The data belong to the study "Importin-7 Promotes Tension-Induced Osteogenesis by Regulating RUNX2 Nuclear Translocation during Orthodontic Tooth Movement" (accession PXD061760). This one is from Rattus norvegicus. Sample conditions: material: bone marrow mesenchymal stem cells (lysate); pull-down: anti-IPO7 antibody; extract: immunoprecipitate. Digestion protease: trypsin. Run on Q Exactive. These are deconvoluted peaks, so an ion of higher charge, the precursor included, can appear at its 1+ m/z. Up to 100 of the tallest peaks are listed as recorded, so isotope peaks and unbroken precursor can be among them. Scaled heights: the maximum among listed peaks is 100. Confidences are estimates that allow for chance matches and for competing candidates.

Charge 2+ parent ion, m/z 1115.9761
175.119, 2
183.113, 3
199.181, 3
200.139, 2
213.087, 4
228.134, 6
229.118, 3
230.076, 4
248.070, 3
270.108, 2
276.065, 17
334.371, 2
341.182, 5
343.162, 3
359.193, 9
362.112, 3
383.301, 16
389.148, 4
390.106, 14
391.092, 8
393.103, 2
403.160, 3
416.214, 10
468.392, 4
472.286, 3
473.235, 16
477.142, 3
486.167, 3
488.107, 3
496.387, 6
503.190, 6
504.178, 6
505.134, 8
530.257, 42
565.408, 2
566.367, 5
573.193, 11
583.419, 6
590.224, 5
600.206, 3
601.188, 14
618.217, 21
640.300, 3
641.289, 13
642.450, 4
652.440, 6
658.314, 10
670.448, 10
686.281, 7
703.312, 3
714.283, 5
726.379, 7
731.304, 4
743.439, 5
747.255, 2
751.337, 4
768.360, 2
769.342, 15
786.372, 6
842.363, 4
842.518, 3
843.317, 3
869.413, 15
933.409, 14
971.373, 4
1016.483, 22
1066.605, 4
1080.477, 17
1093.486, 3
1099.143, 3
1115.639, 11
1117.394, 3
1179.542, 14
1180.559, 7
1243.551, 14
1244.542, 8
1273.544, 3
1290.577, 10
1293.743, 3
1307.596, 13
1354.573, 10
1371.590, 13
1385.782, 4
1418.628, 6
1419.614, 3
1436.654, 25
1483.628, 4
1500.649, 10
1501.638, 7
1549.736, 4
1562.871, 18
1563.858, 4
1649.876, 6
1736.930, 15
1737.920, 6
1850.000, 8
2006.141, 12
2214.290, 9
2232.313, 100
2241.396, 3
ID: IDC[Carbamidomethyl]DNLEQYFM[Oxidation]QQGGGPDK
Conf.: 99%
Lower-ranked matches: none close
Modified residues: carbamidomethylation on C3 and oxidation on M11; Molecular formula: C93H139N25O35S2; Calculated mass: 2229.9307 Da; Matched intensity: 47%; Precursor neutral mass: 2229.938 Da; Order not fixed by the main ion series: I1-D2, P17-K19
Fragment annotation: {"229.118": "b2", "270.108": "internal GPD", "341.182": "y3-H2O", "343.162": "internal DNL", "359.193": "y3", "389.148": "b3", "390.106": "internal C[Carbamidomethyl]DN", "391.092": "internal DC[Carbamidomethyl]D", "416.214": "y4", "473.235": "y5", "486.167": "b4-H2O", "503.190": "internal C[Carbamidomethyl]DNL", "504.178": "b4", "505.134": "internal DC[Carbamidomethyl]DN", "530.257": "y6", "590.224": "a5", "600.206": "b5-H2O", "601.188": "b5-NH3", "618.217": "b5", "640.300": "y7-H2O", "641.289": "y7-NH3", "658.314": "y7", "703.312": "a6", "714.283": "b6-NH3", "731.304": "b6", "768.360": "y8-H2O", "769.342": "y8-NH3", "786.372": "y8", "843.317": "b7-NH3", "869.413": "y9-CH4SO", "933.409": "y9", "971.373": "b8-NH3", "1016.483": "y10-CH4SO", "1080.477": "y10", "1179.542": "y11-CH4SO", "1243.551": "y11", "1307.596": "y12-CH4SO", "1354.573": "y12-NH3", "1371.590": "y12", "1483.628": "y13-NH3", "1500.649": "y13", "1549.736": "y14-CH4SO"}